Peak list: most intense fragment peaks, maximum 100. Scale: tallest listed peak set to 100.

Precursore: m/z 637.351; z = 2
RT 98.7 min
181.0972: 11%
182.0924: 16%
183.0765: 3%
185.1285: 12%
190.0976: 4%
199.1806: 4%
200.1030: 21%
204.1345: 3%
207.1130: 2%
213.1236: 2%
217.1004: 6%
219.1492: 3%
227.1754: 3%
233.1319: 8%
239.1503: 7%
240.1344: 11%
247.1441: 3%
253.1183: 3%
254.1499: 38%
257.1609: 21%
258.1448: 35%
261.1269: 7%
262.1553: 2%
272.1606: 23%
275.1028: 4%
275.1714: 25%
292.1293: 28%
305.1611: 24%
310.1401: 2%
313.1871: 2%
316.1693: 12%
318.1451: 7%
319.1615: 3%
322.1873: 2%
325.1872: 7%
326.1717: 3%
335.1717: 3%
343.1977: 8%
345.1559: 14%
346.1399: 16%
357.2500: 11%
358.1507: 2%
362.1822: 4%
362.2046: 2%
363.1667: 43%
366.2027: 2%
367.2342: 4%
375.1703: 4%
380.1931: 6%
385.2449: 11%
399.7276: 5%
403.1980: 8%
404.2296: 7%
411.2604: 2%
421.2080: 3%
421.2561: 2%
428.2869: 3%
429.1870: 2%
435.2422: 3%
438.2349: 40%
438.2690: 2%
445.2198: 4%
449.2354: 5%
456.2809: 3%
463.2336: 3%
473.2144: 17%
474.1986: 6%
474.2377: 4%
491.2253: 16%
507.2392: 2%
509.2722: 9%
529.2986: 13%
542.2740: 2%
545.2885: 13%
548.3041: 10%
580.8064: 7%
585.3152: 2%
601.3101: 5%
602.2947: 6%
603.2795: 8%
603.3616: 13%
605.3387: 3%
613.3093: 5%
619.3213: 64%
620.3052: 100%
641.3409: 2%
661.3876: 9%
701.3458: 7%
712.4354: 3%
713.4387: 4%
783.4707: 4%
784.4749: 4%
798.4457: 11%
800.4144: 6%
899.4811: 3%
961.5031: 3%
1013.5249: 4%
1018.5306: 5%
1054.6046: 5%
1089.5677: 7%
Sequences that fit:
* LAAGYHIVSGGTK	highly likely, 90%
Mods: none
Chemical formula: C57H92N16O17
Calculated mass: 1272.6826 Da
Matched intensity: 11%
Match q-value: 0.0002
Species: Chlorobaculum tepidum
Measured neutral mass: 1272.687 Da
Fragment assignments: 185.13 b_2 | 313.19 b_4 | 362.20 y_4 | 399.73 y_8²⁺ | 404.23 b_8-H2O²⁺ | 449.24 y_5 | 545.29 y_11²⁺ | 548.30 y_6 | 580.81 y_12²⁺ | 585.32 a_6 | 613.31 b_6 | 661.39 y_7 | 798.45 y_8 | 961.50 y_9 | 1018.53 y_10 | 1089.57 y_11

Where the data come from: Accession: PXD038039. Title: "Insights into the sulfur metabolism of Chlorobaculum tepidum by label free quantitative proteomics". The sample was taken from Chlorobaculum tepidum TLS. Recorded for this sample: material: whole cell lysate; time: 20 hours post incubation. Digestion protease: trypsin. Which fragmentation method? HCD.